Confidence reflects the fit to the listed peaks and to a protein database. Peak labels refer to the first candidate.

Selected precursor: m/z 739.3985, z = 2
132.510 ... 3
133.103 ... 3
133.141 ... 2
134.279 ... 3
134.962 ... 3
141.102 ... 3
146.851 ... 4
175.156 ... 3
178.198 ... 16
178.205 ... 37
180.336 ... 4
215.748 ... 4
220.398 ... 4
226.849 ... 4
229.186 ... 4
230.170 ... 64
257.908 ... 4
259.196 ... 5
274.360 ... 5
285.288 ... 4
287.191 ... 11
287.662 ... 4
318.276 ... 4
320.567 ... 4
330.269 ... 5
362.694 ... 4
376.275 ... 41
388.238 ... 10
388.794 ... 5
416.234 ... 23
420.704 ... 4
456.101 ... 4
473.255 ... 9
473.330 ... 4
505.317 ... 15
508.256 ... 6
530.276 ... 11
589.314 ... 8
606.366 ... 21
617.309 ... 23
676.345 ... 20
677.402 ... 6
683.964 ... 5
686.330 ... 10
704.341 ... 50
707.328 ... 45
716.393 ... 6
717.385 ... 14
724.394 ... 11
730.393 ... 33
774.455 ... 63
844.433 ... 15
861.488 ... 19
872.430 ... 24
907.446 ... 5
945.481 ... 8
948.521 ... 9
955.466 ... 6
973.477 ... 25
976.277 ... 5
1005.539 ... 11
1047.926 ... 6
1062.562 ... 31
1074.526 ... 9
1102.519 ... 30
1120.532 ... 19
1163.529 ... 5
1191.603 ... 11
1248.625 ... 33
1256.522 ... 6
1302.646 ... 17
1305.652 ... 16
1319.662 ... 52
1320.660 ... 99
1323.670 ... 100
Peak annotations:
m/z 376.275: y1
m/z 505.317: y2
m/z 606.366: y3
m/z 677.402: y4
m/z 774.455: y5
m/z 861.488: y6
m/z 948.521: y7
m/z 1005.539: y8
m/z 1062.562: y9
m/z 1191.603: y10
m/z 287.191: b1
m/z 416.234: b2
m/z 473.255: b3
m/z 530.276: b4
m/z 617.309: b5
m/z 704.341: b6
m/z 872.430: b8
m/z 973.477: b9
m/z 1102.519: b10
m/z 686.330: b6-H2O
m/z 955.466: b9-H2O
m/z 259.196: a1
m/z 388.238: a2
m/z 589.314: a5
m/z 676.345: a6
m/z 844.433: a8
m/z 945.481: a9
m/z 1074.526: a10
m/z 730.393: precursor-H2O^2+
m/z 230.170: intact tag
First choice: (+229.16)-GEGGSSPATEK(+229.16) [very strong]
Modified residues: a TMT 6/10/11-plex tag on the N-terminus and a TMT 6/10/11-plex tag on K11; Chemical formula: C56[13C]8H106N14[15N]2O23; Monoisotopic mass: 1476.7826 Da; Mass error: -0.1 ppm; Share of listed intensity explained: 51%; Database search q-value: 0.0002; Source protein: Protein ITPRID2 (Itprid2, Q922B9); Measured neutral mass: 1476.782 Da; Order not fixed by the main ion series: none

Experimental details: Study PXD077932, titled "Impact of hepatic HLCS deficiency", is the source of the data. Biological source: Mus musculus. Digestion: trypsin. Instrument used: Orbitrap Fusion Lumos. Fragmentation used: HCD.